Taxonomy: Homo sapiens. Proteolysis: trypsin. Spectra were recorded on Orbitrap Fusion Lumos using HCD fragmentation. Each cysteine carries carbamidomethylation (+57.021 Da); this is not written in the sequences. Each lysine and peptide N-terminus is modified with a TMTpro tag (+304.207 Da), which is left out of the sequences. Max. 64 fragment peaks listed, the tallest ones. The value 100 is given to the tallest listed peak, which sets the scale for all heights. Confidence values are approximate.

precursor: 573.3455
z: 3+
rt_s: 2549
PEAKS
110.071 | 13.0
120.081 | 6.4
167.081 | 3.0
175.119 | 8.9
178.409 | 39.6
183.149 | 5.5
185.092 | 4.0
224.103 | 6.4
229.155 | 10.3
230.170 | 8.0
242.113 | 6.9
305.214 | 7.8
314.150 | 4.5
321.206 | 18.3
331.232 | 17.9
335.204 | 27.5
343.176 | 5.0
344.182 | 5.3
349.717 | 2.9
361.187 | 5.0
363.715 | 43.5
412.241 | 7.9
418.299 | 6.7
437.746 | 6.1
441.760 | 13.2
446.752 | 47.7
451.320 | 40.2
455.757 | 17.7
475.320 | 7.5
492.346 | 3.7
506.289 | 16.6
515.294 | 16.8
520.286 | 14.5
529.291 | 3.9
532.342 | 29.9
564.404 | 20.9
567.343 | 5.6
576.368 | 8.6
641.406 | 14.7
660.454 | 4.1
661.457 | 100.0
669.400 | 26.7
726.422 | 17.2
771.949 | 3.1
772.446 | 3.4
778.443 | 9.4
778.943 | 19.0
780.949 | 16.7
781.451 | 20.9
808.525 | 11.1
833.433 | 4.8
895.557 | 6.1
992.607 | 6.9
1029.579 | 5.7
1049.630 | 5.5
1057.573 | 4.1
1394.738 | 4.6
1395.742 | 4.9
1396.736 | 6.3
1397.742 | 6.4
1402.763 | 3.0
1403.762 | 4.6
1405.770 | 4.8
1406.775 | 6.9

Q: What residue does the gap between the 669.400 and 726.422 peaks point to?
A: The step is 57.022; glycine (G) has residue mass 57.021 and matches it.

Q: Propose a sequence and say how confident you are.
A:
  LGGHGPSFPLK (99%)

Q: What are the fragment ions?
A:
451.320: y1
564.404: y2
661.457: y3
331.232: y3++
808.525: y4
895.557: y5
992.607: y6
1049.630: y7
418.299: b1
475.320: b2
532.342: b3
669.400: b4
335.204: b4++
726.422: b5
363.715: b5++
412.241: b6++
455.757: b7++
1057.573: b8
529.291: b8++
446.752: b7-H2O++
520.286: b8-H2O++
641.406: a4
1029.579: a8
567.343: p-H2O+++
167.081: int(PS-H2O)
185.092: int(PS)
224.103: int(GPS-H2O)
242.113: int(GPS)
110.071: imm H
120.081: imm F
305.214: intact tag

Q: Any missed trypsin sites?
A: No missed cleavages.